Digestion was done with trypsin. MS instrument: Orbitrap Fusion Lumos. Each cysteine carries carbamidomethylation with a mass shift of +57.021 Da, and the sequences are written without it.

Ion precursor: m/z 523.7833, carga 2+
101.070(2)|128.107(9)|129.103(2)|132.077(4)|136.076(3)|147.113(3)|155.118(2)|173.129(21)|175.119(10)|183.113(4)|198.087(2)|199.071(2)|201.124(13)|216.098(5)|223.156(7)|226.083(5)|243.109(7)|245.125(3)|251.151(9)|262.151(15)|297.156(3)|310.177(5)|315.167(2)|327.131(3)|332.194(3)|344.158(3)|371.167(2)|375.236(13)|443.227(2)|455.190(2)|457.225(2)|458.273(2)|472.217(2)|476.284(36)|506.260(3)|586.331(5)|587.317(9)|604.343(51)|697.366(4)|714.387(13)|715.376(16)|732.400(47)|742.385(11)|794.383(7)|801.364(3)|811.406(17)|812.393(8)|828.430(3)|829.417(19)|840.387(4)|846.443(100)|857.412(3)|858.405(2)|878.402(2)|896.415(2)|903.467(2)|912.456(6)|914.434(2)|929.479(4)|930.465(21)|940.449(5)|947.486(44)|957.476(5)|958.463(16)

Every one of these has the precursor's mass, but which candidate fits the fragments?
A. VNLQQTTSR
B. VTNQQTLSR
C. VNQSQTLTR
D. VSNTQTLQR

Which one? B, VTNQQTLSR. Ion types: b and y; matched: 3 for A, 11 for B, 2 for C and 2 for D.

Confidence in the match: 99%
Peaks accounted for: 101.07 = imm Q, 173.13 = a2, 175.12 = y1, 183.11 = b2-H2O, 198.09 = internal-TN-H2O, 201.12 = b2, 216.10 = internal-TN, 243.11 = internal-NQ, 245.13 = y2-NH3, 262.15 = y2, 297.16 = b3-H2O, 315.17 = b3, 344.16 = internal-TNQ, 371.17 = internal-NQQ, 375.24 = y3, 443.23 = b4, 458.27 = y4-H2O, 472.22 = internal-TNQQ, 476.28 = y4, 586.33 = y5-H2O, 587.32 = y5-NH3, 604.34 = y5, 714.39 = y6-H2O, 715.38 = y6-NH3, 732.40 = y6, 828.43 = y7-H2O, 829.42 = y7-NH3, 846.44 = y7, 929.48 = y8-H2O, 930.47 = y8-NH3, 947.49 = y8